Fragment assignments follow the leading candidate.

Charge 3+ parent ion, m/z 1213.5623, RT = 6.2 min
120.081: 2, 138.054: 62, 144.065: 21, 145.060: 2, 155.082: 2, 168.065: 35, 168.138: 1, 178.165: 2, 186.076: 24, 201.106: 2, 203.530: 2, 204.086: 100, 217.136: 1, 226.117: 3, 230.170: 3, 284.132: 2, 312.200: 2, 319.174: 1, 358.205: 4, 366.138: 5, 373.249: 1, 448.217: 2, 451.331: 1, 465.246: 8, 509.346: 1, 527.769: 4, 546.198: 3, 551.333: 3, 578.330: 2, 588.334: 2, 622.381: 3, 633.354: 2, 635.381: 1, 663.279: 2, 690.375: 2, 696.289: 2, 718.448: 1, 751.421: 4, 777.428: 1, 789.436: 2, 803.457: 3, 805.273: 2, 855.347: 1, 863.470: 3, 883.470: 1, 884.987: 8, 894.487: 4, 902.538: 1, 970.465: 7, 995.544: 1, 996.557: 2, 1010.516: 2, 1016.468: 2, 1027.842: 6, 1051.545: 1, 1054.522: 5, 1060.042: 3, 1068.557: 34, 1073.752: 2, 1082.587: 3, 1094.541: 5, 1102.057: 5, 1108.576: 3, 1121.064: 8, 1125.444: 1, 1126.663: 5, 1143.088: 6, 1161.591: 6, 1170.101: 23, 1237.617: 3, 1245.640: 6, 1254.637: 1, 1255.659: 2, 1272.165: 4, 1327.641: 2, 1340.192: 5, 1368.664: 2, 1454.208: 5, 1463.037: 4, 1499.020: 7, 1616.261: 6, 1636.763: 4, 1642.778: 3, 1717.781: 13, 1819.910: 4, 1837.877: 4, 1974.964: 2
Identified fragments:
138.05 → HexNAc fragment
144.07 → HexNAc fragment
168.07 → HexNAc-2H2O
186.08 → HexNAc-H2O
204.09 → HexNAc
366.14 → HexHexNAc
465.25 → b1
578.33 → b2
622.38 → y3
751.42 → y4
777.43 → b4
995.54 → y6
1054.52 → b6
1068.56 → Y0++
1082.59 → y7
1170.10 → Y1++
1237.62 → b8-NH3
1245.64 → y8
1254.64 → b8
1368.66 → b9-NH3
Assignment: (+304.21)-C(+57.02)IQAN(+1501.56)YSLMENGK(+304.21) selected as M+1
Chance of being right: 0.90
Close rivals: none in contention
Molecular formula: C137[13C]14H247N25[15N]4O68S2; Theoretical neutral mass: 3636.6554 Da; Intensity explained: 62%; Cleavages seen: 9 of 12; Source protein: Apolipoprotein D (APOD, P05090); Residues: 61-73; Order not shown by the fragments: Q3-A4, N11-K13

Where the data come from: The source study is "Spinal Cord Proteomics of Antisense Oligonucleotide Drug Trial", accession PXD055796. The material is from Homo sapiens. Conditions of this sample: run type: fraction series; material: spinal cord tissue; extract: high-pH reversed-phase peptide fraction; fraction: 87. Protein cleavage by trypsin. Instrument: Orbitrap Astral; fragmentation: HCD.